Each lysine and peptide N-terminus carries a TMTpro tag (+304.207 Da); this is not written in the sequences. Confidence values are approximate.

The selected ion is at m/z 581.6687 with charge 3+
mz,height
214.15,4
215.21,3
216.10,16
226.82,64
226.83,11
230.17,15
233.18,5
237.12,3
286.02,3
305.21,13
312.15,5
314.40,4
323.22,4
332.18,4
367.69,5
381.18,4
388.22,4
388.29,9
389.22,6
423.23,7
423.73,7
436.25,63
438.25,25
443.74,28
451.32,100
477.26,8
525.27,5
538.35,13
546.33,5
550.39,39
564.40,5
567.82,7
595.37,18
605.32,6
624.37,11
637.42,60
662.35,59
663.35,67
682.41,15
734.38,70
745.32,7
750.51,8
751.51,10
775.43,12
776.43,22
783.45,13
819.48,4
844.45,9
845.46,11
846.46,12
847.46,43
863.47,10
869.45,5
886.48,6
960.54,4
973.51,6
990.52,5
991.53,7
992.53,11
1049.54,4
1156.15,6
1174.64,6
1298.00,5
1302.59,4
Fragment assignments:
y1 +K 451.32
y2 +S 538.35
y3 +G 595.37
y4 +S 682.41
y5 +T 783.45
b2 +GD 477.26
b4 +WA 734.38
b5 +L 847.46
b6 +L 960.54
whole tag 305.21
Matches:
1. GDWALLTSGSK, probability 0.99
Mods: only the fixed ones | Precursor mass error: -1.0 ppm | Backbone bonds with an ion: 8 of 10 | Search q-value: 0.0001
Probably mixed in: MPELSQISVK, charge 3, m/z 580.68; its peaks: y2 550.39, y3 637.42, b3 662.35, y4 750.51, b4 775.43, b6 990.52

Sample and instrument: Digestion was done with trypsin. Mass spectrometer: Orbitrap Fusion Lumos.